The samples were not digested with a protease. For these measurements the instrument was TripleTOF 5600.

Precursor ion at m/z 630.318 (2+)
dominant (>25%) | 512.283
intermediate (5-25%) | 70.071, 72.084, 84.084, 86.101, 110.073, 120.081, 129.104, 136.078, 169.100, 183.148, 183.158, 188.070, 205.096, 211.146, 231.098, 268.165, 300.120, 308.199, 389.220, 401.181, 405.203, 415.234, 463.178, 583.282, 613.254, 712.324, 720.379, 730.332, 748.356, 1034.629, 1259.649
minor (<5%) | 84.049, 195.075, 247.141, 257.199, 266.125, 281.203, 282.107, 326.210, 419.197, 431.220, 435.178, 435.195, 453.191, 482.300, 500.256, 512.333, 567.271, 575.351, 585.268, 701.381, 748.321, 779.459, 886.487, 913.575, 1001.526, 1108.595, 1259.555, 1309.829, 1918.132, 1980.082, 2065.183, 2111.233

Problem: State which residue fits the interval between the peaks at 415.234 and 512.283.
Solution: Subtraction gives 97.049, which matches the residue mass of proline (P) (97.053).

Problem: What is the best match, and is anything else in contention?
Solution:
#1 TESYPAVPPIW - very strong

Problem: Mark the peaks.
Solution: 136.078 = Imm-Y, 205.096 = y1, 231.098 = b2, 268.165 = int PAV, 300.120 = b3-H2O, 308.199 = int PPI, 415.234 = y3, 463.178 = b4-H2O, 512.283 = y4, 730.332 = b7-H2O, 748.356 = b7, 779.459 = y7

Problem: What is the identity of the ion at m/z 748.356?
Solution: mz=748.356; ion=b7; description=the first 7 residues (TESYPAV), charge 1+

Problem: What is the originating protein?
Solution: Ubiquitin-conjugating enzyme E2 Q1 (UBE2Q1, Q7Z7E8), residues 109 to 119.

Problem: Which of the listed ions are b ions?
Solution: b2 and b7.